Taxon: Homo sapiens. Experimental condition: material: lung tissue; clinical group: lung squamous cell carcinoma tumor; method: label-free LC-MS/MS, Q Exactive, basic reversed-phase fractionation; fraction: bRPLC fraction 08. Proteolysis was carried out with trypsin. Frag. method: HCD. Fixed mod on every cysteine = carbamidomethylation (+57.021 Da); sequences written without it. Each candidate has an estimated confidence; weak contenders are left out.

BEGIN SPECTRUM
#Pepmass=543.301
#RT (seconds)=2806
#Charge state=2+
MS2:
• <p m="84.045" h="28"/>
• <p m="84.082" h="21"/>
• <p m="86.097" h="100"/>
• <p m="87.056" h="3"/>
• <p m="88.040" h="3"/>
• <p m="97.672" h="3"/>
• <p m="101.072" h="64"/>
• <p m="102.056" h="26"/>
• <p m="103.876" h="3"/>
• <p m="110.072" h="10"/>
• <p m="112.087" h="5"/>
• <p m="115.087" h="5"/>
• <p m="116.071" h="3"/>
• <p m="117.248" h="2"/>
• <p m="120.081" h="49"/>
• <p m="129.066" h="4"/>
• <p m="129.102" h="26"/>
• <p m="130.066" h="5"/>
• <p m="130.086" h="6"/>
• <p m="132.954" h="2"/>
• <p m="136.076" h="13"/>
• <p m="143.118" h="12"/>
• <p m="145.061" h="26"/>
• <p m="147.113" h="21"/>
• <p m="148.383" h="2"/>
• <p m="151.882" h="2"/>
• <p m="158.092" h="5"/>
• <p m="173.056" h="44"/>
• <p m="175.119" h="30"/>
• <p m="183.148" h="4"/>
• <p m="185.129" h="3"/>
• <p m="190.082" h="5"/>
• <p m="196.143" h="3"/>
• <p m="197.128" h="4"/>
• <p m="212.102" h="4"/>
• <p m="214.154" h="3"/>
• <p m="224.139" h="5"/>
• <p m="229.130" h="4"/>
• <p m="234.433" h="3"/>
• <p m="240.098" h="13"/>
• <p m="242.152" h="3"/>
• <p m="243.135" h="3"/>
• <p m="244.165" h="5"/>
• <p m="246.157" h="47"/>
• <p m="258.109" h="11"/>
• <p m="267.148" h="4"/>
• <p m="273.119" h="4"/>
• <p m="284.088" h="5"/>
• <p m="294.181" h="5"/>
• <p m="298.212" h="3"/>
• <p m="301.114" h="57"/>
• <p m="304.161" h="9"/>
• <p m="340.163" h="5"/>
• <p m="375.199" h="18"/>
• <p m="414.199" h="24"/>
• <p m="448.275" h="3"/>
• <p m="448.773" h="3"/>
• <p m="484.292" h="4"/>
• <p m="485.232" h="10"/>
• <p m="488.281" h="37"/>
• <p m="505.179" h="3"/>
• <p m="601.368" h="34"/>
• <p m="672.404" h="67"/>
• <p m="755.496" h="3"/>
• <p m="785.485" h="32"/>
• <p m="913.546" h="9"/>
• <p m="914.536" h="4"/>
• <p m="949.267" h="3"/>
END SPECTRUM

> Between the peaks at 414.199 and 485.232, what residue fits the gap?
Gap of 71.033 observed, consistent with residue mass 71.037 for alanine (A).

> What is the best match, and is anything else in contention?
[Carbamyl]-EQLALLEAR [secure]

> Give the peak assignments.
84.045	imm. E-H2O
86.097	imm. L/I
101.072	imm. Q
102.056	imm. E
112.087	imm. R-NH3
145.061	a1
158.092	y1-NH3
173.056	b1
175.119	y1
185.129	internal-LA
214.154	internal-QL-CO
229.130	y2-NH3
242.152	internal-QL
243.135	internal-LE
246.157	y2
273.119	a2
284.088	b2-NH3
298.212	internal-LAL
301.114	b2
375.199	y3
414.199	b3
448.275	y8-H2O^2+
448.773	y8-H2O^2+ isotope
485.232	b4
488.281	y4
601.368	y5
672.404	y6
785.485	y7
913.546	y8

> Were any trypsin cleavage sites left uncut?
None present.

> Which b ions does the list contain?
b1, b2, b3 and b4.

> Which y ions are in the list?
y1, y2, y3, y4, y5, y6, y7 and y8.